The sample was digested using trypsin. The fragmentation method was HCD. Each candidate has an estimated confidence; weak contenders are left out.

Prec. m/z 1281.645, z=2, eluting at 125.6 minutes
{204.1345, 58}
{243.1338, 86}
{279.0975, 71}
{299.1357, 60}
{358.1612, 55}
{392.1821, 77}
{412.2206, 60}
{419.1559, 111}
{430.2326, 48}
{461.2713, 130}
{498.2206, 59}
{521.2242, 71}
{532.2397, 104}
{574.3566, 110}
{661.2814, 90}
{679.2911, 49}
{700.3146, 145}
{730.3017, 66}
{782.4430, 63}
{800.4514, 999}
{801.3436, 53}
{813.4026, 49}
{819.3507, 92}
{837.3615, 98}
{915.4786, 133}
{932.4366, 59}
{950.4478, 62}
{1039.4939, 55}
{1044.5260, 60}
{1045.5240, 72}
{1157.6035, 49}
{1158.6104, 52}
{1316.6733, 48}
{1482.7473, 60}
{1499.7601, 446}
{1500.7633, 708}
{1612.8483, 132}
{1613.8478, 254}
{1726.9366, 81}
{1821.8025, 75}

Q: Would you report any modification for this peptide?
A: No.

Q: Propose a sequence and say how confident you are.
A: YDLESASAILPSSALEDPELGSLGK
ID confidence: 99%

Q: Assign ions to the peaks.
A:
- 204.13: y2
- 243.13: int LE
- 279.10: b2
- 358.16: int DLE
- 392.18: b3
- 461.27: y5
- 521.22: b4
- 574.36: y6
- 661.28: b6-H2O
- 679.29: b6
- 782.44: y8-H2O
- 800.45: y8
- 819.35: b8-H2O
- 837.36: b8
- 915.48: y9
- 932.44: b9-H2O
- 950.45: b9
- 1044.53: y10
- 1045.52: b10-H2O
- 1157.60: y11
- 1158.61: y11 iso1
- 1499.76: y15
- 1500.76: b15-H2O
- 1612.85: y16
- 1613.85: y16 iso1

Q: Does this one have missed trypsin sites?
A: None.

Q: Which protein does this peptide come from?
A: Rab11 family-interacting protein 5 (Rab11fip5, Q8R361), residues 203 to 227.